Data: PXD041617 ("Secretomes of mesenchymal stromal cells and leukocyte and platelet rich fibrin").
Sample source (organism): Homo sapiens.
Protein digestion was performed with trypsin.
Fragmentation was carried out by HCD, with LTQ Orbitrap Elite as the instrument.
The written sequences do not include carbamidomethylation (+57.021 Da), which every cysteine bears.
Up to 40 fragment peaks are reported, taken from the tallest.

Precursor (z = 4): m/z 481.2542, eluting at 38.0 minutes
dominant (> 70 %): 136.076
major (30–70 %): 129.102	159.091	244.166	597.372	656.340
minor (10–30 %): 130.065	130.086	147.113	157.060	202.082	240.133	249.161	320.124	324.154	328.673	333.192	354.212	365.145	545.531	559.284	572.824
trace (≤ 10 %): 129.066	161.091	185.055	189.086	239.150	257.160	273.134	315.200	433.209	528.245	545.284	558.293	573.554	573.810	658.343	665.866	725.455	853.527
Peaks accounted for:
y(1) +K 147.113
y(2) +P 244.166
y(3) +A 315.200
y(6) +PGK 597.372
y(8) +QK 853.527
y(10)^2 +YQ 572.824
y(11)^2 +W 665.866
b(2) +SN 202.082
b(3) +Y 365.145
y(1)-H2O 129.102
y(1)-NH3 130.086
b(2)-NH3 185.055
int QK 257.160
int QKP 354.212
Y immonium 136.076
W immonium 159.091
Likeliest peptide: SNYLNWYQQKPGKAPK (secure, 99%)
Mods: none | Chemical formula: C89H132N24O24 | Precursor error: +1.6 ppm | Backbone bonds with an ion: 9 of 15 | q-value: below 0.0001 | Taxon: Homo sapiens | Peptide ends: one end was not made by the enzyme | Residues the ladder does not order: S1-N2, L4-N5, Y7-Q8, Q9-K10, P11-K13